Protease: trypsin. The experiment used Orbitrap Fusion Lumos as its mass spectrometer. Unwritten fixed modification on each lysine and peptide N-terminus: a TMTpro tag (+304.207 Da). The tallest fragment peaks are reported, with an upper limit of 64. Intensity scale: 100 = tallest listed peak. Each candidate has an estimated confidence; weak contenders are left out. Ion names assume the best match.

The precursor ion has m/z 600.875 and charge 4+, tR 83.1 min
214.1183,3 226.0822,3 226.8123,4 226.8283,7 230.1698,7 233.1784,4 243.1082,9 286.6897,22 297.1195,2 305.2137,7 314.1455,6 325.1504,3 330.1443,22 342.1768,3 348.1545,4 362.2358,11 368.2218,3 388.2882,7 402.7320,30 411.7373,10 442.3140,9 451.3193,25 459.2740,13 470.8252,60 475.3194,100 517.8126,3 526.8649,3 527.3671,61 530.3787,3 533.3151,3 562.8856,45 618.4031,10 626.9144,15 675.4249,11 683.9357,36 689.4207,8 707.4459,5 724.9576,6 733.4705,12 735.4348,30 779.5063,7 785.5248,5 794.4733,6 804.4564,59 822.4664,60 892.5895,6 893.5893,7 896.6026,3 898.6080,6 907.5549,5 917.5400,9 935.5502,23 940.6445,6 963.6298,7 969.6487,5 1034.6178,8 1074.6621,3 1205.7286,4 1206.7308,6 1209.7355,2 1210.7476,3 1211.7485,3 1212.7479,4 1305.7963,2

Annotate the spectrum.
451.3193: y1 +K
442.3140: y2++ +K
940.6445: y3 +G
470.8252: y3++
527.3671: y4++ +L
562.8856: y5++ +A
626.9144: y6++ +Q
683.9357: y7++ +N
733.4705: y8++ +V
362.2358: b1 +G
475.3194: b2 +L
735.4348: b4 +PY
822.4664: b5 +S
935.5502: b6 +I
1034.6178: b7 +V
618.4031: y6-NH3++
675.4249: y7-NH3++
724.9576: y8-NH3++
804.4564: b5-H2O
917.5400: b6-H2O
794.4733: a5
907.5549: a6
214.1183: internal VN
243.1082: internal NQ
314.1455: internal NQA
330.1443: internal PYS-H2O
342.1768: internal VNQ
348.1545: internal PYS
305.2137: whole tag

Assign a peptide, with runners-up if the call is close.
GLPYSIVNQALGKK, 99%

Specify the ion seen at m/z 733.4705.
Ion y8++ is the peak at m/z 733.4705: the last 8 residues (VNQALGKK), charge 2+.

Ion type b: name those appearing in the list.
b1, b2, b4, b5, b6 and b7.

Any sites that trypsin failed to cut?
missed=1; after K13.

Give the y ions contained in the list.
y1, y2, y3, y4, y5, y6, y7 and y8.